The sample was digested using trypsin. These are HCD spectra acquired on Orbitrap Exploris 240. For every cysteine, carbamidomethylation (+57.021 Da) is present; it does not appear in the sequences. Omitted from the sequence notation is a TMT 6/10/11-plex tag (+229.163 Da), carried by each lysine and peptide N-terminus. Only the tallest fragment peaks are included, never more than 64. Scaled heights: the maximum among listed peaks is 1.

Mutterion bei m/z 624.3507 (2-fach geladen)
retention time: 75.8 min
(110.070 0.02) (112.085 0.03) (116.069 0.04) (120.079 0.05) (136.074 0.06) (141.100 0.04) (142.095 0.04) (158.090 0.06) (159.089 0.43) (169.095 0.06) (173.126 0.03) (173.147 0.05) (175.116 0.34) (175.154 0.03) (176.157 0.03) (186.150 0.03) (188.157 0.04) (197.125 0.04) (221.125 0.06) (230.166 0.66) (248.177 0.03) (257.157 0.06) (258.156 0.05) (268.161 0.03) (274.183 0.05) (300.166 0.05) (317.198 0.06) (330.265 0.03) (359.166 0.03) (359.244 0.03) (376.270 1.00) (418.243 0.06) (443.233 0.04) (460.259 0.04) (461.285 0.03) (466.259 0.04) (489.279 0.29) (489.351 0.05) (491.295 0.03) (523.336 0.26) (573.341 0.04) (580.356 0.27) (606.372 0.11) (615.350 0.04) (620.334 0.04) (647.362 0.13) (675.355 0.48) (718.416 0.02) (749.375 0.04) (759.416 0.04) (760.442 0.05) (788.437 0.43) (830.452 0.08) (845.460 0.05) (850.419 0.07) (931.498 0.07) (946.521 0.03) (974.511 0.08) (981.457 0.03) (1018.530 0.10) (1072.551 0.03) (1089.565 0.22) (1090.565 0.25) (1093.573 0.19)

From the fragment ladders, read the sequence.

For precursor m/z 624.3507 and charge 2+: neutral mass 1246.687 Da.

y series read C-terminus first; origin at water plus a proton (19.018):
y1 175.116: +156.098 = R
y2 274.183: +99.067 = V
y3 460.259: +186.076 = W
y4 573.341: +113.082 = L/I
y5 759.416: +186.075 = W
y6 830.452: +71.036 = A
y7 931.498: +101.046 = T
Gap from the last y ion to MH+: 316.20 = S with the terminal +229.16

The b-ion series, read from the N-terminus, with a start of 1.007 (one proton):
b1 317.198: +316.191 = S with the terminal +229.16
b2 418.243: +101.045 = T
b3 489.279: +71.036 = A
b4 675.355: +186.076 = W
b5 788.437: +113.082 = L/I
b6 974.511: +186.074 = W
Beyond the last b ion, up to the whole peptide (MH+, less water): 255.17 = a mass that would fit R + V

Match = STAWLWVR, mass (calc.) = 1246.703 Da. The mass differences alone cannot distinguish L from I.

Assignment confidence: 99%
Peak annotations: 230.166 -> intact tag, 675.355 -> b4, 159.089 -> W immonium, 788.437 -> b5, 175.116 -> y1, 489.279 -> b3, 647.362 -> a4, 974.511 -> b6, 830.452 -> y6, 931.498 -> y7, 257.157 -> y2-NH3, 158.090 -> y1-NH3, 317.198 -> b1, 418.243 -> b2, 760.442 -> a5, 274.183 -> y2, 460.259 -> y3, 443.233 -> y3-NH3, 573.341 -> y4, 759.416 -> y5, 112.085 -> R-NH3 immonium, 461.285 -> a3, 359.166 -> internal TAW, 946.521 -> a6